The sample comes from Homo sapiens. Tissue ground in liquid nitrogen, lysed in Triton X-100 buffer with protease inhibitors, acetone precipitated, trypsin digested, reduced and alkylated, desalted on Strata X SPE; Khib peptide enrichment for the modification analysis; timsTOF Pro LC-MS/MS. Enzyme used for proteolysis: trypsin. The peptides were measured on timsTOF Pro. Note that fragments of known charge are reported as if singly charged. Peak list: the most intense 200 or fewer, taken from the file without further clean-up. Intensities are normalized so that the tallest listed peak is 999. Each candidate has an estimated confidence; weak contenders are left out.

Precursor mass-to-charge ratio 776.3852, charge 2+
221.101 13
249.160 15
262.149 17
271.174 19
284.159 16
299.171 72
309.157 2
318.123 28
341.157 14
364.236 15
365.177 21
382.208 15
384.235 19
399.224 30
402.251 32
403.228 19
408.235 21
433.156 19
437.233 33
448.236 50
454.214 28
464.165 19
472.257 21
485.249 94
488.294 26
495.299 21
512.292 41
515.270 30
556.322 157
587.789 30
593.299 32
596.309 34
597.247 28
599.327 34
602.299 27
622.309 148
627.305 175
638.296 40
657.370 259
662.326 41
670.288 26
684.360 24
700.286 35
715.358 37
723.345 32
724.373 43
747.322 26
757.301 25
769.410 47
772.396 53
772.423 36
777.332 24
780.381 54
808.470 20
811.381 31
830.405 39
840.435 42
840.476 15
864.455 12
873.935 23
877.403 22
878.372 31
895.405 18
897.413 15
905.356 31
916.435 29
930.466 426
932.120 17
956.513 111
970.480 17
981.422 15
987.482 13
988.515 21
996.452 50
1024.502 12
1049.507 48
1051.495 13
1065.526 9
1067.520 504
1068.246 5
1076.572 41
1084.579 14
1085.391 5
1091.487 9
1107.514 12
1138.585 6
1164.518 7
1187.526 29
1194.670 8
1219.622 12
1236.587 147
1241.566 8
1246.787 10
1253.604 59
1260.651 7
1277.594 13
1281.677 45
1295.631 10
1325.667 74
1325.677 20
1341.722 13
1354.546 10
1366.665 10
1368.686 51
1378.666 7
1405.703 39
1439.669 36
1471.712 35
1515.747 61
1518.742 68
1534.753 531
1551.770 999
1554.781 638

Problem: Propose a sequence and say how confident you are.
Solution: NALWHTGN[Deamidated]TPGQVR - confident, 99%

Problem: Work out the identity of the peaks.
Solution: 402.251 = y3, 556.322 = y5, 657.370 = y6, 772.396 = y7, 930.466 = y9, 1067.520 = y10, 1253.604 = y11, 627.305 = y11^2, 299.171 = b3, 485.249 = b4, 622.309 = b5, 780.381 = b7, 895.405 = b8, 996.452 = b9, 384.235 = y3-H2O, 1049.507 = y10-H2O, 1236.587 = y11-NH3, 877.403 = b8-H2O, 878.372 = b8-NH3, 271.174 = a3, 1551.770 = p, 382.208 = int. PGQV, 437.233 = int. LWH

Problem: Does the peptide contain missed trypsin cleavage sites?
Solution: Count: 0.

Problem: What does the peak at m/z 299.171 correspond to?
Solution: m/z 299.171 represents b3, namely the first 3 residues (NAL), charge 1+.